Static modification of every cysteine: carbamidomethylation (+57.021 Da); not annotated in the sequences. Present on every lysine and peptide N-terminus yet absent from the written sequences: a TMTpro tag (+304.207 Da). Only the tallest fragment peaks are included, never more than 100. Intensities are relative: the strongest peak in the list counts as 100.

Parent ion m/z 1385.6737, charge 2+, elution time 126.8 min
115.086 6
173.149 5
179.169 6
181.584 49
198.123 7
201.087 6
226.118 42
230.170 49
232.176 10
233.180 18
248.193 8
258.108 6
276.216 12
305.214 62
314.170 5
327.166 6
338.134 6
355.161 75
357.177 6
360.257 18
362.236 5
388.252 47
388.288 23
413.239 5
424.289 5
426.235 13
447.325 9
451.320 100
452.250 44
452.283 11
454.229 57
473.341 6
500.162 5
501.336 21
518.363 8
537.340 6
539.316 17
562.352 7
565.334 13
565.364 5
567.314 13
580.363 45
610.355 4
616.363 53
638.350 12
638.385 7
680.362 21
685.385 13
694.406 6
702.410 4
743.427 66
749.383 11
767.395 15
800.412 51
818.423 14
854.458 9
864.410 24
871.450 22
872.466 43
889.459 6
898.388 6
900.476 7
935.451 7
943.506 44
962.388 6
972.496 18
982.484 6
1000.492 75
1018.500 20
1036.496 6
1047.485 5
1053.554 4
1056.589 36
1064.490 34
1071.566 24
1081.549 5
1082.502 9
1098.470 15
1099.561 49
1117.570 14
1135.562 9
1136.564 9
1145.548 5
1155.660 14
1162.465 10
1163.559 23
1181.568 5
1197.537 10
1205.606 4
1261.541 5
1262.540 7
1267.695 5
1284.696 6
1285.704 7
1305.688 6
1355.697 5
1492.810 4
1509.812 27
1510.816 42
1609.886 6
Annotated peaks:
| m/z | ion |
|---|---|
| 305.21 | cleaved tag |
| 314.17 | internal LAE |
| 355.16 | internal PQE |
| 357.18 | internal QEV |
| 413.24 | internal EVLA |
| 451.32 | y1 |
| 452.25 | b1 |
| 454.23 | internal EVPQ |
| 501.34 | b2-CH4SO |
| 537.34 | a2 |
| 562.35 | y2-H2O |
| 565.33 | b2 |
| 567.31 | internal PQEVL |
| 580.36 | y2 |
| 616.36 | b3-CH4SO |
| 638.35 | internal PQEVLA |
| 680.36 | b3 |
| 743.43 | y3 |
| 749.38 | b4-H3PO4 |
| 854.46 | y4-H2O |
| 864.41 | b5-H3PO4 |
| 872.47 | y4 |
| 898.39 | b5-CH4SO |
| 935.45 | b6-H3PO4 |
| 943.51 | y5 |
| 962.39 | b5 |
| 1056.59 | y6 |
| 1064.49 | b7-H3PO4 |
| 1098.47 | b7-CH4SO |
| 1155.66 | y7 |
| 1162.47 | b7 |
| 1163.56 | b8-H3PO4 |
| 1197.54 | b8-CH4SO |
| 1261.54 | b8 |
| 1262.54 | b8 13C |
| 1284.70 | y8 |
| 1285.70 | y8 13C |
| 1509.81 | y10 |
| 1510.82 | y10 13C |
Proposed peptides:
#1 M(ox)LDS(ph)DAEVPQEVLAEYEK | secure, 99%
PTMs: oxidation on M1 and phosphorylation on S4; Chemical formula: C105[13C]14H191N22[15N]4O44PS; Precursor mass error: +0.4 ppm; From protein: Rho GTPase-activating protein, putative (PF3D7_1007200, Q8IJX0); Taxon: Plasmodium falciparum; Measured neutral mass: 2769.333 Da

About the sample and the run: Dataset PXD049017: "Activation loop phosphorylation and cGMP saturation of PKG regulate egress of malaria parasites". Origin (species): Plasmodium falciparum 3D7. Sample details: strain: 3D7; material: schizonts; treatment: compound 2 for 2 h then washout for 15 min; extract: phosphopeptides (SMOAC TiO2 and Fe-NTA), high pH reversed-phase fraction; tmt mix: PKG-GFP control, pkg T695A and pkg T695E lines (rapamycin treated), 3 biological x 2 technical replicates; fraction: 4. The sample was digested using trypsin. Recorded with HCD fragmentation (instrument: Orbitrap Eclipse).